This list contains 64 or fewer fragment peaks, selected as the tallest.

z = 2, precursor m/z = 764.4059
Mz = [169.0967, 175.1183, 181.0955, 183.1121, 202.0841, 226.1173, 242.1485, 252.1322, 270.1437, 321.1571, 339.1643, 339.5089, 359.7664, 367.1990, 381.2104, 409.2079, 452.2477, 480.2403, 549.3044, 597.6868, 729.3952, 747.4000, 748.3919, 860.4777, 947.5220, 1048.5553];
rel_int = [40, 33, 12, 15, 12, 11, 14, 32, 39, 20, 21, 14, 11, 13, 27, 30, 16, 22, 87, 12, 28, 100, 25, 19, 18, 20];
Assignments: 381.21 (y3 +SFK), 452.25 (y4 +A), 549.30 (y5 +P), 747.40 (y7 +PT), 860.48 (y8 +I), 947.52 (y9 +S), 1048.56 (y10 +T), 409.21 (b4), 480.24 (b5 +A), 729.40 (y7-H2O), 169.10 (int. PA), 252.13 (int. PAT-H2O), 270.14 (int. PAT)
Interpretation: (-17.03)-QSLPATSIPTPASFK (0.95)
Modifications: cyclisation to pyroglutamate on the N-terminus
Elemental formula: C70H110N16O22
Monoisotopic mass: 1526.7981 Da
Precursor error: -0.5 ppm
Explained intensity: 69%
Cleavages seen: 8 of 14
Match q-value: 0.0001
From protein: E3 SUMO-protein ligase RanBP2 (RANBP2, P49792)
Location: 1508-1522
Observed mass: 1526.797 Da

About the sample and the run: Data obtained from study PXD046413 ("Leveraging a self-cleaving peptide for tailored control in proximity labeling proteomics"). Organism: Homo sapiens. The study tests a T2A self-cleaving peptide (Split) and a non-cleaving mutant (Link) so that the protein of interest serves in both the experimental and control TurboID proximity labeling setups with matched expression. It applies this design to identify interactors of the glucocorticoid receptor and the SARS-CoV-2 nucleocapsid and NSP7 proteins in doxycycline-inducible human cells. Conditions of this sample: material: cells; extract: streptavidin pull-down of biotinylated proteins. Enzyme used for proteolysis: trypsin. Data acquired on Q Exactive HF. Processing: isotope clusters collapsed and converted to charge 1; other peaks left as measured.